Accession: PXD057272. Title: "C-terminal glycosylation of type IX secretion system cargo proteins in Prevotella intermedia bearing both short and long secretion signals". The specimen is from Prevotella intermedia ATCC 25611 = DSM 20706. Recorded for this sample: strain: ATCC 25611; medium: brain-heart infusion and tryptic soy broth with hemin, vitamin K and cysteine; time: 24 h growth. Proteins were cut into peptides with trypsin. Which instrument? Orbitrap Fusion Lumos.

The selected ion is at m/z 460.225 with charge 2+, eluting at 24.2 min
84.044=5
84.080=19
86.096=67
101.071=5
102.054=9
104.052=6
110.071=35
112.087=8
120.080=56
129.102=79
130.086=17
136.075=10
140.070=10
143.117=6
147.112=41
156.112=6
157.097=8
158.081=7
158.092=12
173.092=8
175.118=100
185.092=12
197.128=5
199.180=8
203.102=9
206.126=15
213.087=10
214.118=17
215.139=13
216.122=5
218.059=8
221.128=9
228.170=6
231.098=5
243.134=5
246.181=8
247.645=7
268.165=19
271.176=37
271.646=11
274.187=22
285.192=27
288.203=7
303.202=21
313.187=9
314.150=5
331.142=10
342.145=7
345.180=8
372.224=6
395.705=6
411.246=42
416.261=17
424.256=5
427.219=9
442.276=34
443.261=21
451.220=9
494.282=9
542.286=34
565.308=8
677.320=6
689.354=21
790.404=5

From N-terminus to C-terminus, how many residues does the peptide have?
7 residues.

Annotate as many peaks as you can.
175.118 is y1+ +R, 274.187 is y2+ +V, 411.246 is y3+ +H, 542.286 is y4+ +M, 271.646 is y4++, 689.354 is y5+ +F, 345.180 is y5++, 790.404 is y6+ +T, 395.705 is y6++, 231.098 is b2+ +ET, 158.092 is y1-NH3+, 213.087 is b2-H2O+, 102.054 is a1+, 203.102 is a2+, 451.220 is parent-H2O++, 84.044 is imm(E-H2O), 104.052 is imm(M), 110.071 is imm(H), 112.087 is imm(R-NH3), 120.080 is imm(F)

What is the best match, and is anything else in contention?
1) ETFMHVR, probability 0.99

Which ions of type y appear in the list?
y1, y2, y3, y4, y5 and y6.

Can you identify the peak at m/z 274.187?
The peak at m/z 274.187 belongs to y2+, i.e. the last 2 residues (VR), charge 1+.